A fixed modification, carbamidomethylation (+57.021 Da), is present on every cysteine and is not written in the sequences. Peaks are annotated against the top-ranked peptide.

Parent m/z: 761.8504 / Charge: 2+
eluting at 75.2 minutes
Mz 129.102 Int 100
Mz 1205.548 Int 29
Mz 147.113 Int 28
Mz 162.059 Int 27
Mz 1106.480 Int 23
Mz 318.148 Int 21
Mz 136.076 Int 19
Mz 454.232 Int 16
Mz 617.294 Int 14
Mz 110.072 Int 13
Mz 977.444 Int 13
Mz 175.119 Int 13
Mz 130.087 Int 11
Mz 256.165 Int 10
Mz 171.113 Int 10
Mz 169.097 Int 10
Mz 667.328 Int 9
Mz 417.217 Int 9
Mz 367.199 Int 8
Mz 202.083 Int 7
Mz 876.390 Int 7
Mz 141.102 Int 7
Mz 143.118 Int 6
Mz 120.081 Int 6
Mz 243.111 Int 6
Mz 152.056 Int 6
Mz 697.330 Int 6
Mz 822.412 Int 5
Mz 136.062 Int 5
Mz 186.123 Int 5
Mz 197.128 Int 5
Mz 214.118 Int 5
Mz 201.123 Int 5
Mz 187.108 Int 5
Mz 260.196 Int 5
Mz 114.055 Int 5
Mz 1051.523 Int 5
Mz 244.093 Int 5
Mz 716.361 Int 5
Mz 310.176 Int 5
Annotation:
147.113 y1
310.176 y2
367.199 y3
454.232 y4
617.294 y5
716.361 y6
876.390 y7
977.444 y8
1106.480 y9
1205.548 y10
667.328 y11^2+
318.148 b2
417.217 b3
129.102 y1-18
130.087 y1-17
162.059 a1
136.076 imm(Y)
First choice: (+42.01)-M(+15.99)KVETCVYSGYK
Match probability: 99%
Modified residues: acetylation on the N-terminus and oxidation on M1; Chemical formula: C66H103N15O22S2; Calculated mass: 1521.6844 Da; Intensity explained: 69%; Backbone bonds with an ion: 11 of 11; Protein match: Large ribosomal subunit protein eL24 (rpl-24, O01868); Residues: 1-12; Protein's organism: Caenorhabditis elegans; Stretches of unproven order: none

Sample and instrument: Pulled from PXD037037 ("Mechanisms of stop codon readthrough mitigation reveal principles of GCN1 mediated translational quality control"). Species listed for the study: Caenorhabditis elegans and Homo sapiens. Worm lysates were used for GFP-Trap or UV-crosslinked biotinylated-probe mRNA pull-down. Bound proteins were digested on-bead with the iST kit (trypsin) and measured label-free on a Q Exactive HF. Peptides were generated by digestion with trypsin. The spectra come from Q Exactive HF, and fragmentation was by HCD.